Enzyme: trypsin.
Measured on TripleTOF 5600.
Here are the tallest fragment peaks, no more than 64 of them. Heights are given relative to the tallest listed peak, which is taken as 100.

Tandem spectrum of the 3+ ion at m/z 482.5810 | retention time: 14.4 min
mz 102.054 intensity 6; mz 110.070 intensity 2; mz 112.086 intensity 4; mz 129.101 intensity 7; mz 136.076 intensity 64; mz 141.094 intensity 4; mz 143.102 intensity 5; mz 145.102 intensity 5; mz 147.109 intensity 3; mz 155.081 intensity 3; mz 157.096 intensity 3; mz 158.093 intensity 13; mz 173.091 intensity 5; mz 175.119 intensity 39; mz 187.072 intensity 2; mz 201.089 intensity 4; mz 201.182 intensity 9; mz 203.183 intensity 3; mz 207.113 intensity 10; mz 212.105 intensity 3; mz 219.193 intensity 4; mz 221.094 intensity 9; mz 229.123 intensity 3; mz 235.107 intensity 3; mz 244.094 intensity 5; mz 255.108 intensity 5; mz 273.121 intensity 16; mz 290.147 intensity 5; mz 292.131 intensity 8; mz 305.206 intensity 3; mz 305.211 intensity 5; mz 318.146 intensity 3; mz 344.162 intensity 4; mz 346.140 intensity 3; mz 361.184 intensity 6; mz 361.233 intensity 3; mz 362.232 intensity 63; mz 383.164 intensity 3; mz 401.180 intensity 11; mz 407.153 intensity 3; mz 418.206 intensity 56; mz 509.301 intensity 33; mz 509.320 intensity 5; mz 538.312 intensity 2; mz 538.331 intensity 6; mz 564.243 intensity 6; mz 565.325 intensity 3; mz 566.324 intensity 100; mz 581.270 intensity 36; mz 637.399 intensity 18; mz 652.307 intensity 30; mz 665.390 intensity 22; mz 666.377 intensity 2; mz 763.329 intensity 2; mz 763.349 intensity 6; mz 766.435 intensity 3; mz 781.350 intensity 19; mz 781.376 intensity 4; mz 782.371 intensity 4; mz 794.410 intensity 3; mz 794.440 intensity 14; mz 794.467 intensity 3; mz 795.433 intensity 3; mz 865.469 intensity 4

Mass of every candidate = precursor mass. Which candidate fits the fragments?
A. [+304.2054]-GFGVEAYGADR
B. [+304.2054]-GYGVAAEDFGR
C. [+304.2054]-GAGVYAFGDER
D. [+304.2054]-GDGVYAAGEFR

A - [+304.2054]-GFGVEAYGADR. Ion matches (b and y): 13 for A, 2 for B, 2 for C and 3 for D.

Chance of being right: 0.99
Annotated peaks: b3 = 566.324, imm. Y = 136.076, b1 = 362.232, y4 = 418.206, y1 = 175.119, y5 = 581.270, b2 = 509.301, y6 = 652.307, b4 = 665.390, y7 = 781.350, a4 = 637.399, y2-NH3 = 273.121, b5 = 794.440, y1-NH3 = 158.093, y4-NH3 = 401.180, internal AY-CO = 207.113, internal YG = 221.094, internal AYG = 292.131, internal GV-CO = 129.101, y3 = 361.184, imm. E = 102.054, y5-NH3 = 564.243, a3 = 538.331, internal GAD = 244.094, intact tag = 305.211, y2 = 290.147, imm. R-NH3 = 112.086, y4-NH3²⁺ = 201.089, b6 = 865.469, y3-NH3 = 344.162, internal AY = 235.107, y6-NH3²⁺ = 318.146, internal GV = 157.096, y7-H2O = 763.329, internal AD = 187.072